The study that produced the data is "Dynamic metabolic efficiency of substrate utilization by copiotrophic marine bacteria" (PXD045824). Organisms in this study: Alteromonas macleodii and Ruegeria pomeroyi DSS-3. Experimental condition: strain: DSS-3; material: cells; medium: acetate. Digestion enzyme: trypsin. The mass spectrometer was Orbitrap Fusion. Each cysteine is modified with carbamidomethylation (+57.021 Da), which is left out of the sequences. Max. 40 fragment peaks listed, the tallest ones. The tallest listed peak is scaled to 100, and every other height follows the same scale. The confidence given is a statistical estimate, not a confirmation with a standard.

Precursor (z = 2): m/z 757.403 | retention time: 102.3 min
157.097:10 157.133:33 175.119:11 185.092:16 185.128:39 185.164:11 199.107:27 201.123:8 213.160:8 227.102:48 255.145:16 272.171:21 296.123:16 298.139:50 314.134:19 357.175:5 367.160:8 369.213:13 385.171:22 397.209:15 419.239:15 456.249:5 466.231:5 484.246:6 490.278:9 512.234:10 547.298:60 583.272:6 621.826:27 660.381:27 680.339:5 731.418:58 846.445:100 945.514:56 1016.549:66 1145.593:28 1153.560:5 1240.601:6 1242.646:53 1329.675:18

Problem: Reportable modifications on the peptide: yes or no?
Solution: The answer is no.

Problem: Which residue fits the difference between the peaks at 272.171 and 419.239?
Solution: The observed gap, 147.068, agrees with the residue mass of phenylalanine (F), 147.068.

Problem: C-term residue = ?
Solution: R = arginine.

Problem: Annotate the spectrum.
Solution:
mz,ion
175.12,y1 +R
272.17,y2 +P
419.24,y3 +F
490.28,y4 +A
547.30,y5 +G
660.38,y6 +I
731.42,y7 +A
846.45,y8 +D
945.51,y9 +V
1016.55,y10 +A
1145.59,y11 +E
621.83,y12^2 +P
1329.68,y13 +S
185.13,b2 +AL
369.21,b4 +SP
255.15,y2-NH3
157.13,a2
157.10,int. SP-CO
185.09,int. SP
199.11,int. PE-CO
201.12,int. LS
227.10,int. PE
296.12,int. SPE-H2O
298.14,int. PEA
314.13,int. SPE
357.18,int. AVDA
385.17,int. SPEA
397.21,int. PEAV
512.23,int. PEAVD
583.27,int. PEAVDA

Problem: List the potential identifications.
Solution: ALSPEAVDAIGAFPR, secure

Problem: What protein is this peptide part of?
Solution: Pseudouridine synthase (rluD, Q5LTK6, Ruegeria pomeroyi), residues 289 to 303.